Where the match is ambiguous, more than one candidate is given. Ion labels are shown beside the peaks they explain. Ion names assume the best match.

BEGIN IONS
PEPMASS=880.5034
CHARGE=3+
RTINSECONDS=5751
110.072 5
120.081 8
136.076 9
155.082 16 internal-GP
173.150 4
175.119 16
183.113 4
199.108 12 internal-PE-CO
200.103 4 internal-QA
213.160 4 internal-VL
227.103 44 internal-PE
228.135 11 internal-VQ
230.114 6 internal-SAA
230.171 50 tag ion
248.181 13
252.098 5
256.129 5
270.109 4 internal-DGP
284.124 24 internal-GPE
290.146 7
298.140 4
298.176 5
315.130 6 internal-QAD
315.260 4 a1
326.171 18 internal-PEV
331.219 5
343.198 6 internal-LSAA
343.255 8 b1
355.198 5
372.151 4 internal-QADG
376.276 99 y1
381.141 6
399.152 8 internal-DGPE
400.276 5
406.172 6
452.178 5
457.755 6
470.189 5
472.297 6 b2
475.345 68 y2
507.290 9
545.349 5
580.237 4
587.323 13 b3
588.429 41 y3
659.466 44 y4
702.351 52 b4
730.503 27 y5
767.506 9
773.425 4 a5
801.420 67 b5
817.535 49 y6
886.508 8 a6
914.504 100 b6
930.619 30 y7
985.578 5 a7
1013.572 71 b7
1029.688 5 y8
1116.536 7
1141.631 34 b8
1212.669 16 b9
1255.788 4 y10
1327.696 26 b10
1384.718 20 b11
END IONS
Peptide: [TMT6plex]-IEDDVLVQADGPEVLSAALVK[TMT6plex]
Estimated confidence: 0.99
Modifications: a TMT 6/10/11-plex tag on the N-terminus and a TMT 6/10/11-plex tag on K21 | Elemental formula: C112[13C]8H201N25[15N]2O38 | Mass error: +1.8 ppm | Explained intensity: 86% | Bond coverage: 19 of 20 | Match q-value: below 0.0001 | Protein's organism: Synechococcus elongatus | Residues whose order the peaks leave open: P12-E13

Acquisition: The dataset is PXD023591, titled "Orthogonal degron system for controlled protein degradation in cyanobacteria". Sample organism: Synechococcus elongatus PCC 7942 = FACHB-805. The study installs and optimizes an orthogonal degron system for inducible, controlled protein degradation in the cyanobacterium Synechococcus elongatus PCC 7942. Proteome-wide effects were assessed by TMT-labelled quantitative proteomics comparing uninduced cultures with cultures induced for 2 h and 4 h, three replicates each, all multiplexed in one run. Sample conditions: strain: PCC 7942; method: TMT labelling, nanoLC-MS/MS Q Exactive HF-X, HCD DDA; mixed conditions: uninduced, 2 h induced, 4 h induced degron system (3 replicates each). Protease used: trypsin.